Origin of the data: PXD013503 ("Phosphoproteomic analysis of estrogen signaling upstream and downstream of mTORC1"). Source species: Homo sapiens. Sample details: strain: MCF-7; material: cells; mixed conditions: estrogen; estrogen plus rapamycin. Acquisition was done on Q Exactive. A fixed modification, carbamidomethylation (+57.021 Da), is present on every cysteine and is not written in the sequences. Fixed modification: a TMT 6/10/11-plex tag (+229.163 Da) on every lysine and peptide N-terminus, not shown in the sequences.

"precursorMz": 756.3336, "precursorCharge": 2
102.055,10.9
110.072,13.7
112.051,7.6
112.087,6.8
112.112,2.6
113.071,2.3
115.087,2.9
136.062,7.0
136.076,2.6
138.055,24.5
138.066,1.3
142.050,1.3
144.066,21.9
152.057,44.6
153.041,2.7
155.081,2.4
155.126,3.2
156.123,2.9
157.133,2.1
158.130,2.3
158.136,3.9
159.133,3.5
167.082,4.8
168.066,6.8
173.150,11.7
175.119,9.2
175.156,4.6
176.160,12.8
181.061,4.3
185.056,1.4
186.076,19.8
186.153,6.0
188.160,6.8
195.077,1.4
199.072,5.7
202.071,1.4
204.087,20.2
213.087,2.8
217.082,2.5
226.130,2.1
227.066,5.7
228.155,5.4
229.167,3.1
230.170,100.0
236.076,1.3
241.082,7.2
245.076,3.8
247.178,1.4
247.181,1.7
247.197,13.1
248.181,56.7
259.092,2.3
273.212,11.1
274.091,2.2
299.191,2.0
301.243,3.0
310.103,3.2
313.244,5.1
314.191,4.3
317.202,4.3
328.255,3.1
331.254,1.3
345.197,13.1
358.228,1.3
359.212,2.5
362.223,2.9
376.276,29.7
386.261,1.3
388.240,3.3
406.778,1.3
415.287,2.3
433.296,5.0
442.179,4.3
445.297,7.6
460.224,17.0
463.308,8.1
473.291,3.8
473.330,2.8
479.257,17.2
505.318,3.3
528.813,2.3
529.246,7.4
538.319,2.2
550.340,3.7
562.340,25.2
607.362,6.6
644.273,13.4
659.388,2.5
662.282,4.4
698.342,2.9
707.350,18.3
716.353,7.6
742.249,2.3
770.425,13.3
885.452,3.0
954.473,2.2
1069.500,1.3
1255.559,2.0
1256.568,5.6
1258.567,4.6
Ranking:
  DDS[Phospho]DYGSSK [confident, 99%]
Molecular formula: C54[13C]8H97N12[15N]2O27P | Calculated monoisotopic mass: 1510.6594 Da | Precursor mass error: -4.5 ppm | Explained intensity: 32% | Bonds covered: 8 of 8 | Observed mass: 1510.653 Da | Stretches of unproven order: none
Fragment ions: 136.076: immonium Y; 230.170: whole tag; 317.202: a1; 345.197: b1; 376.276: y1; 445.297: y2-H2O; 460.224: b2; 463.308: y2; 529.246: b3-H3PO4; 550.340: y3; 607.362: y4; 644.273: b4-H3PO4; 707.350: precursor-H3PO4²⁺; 742.249: b4; 770.425: y5; 885.452: y6; 954.473: y7-H3PO4; 1069.500: y8-H3PO4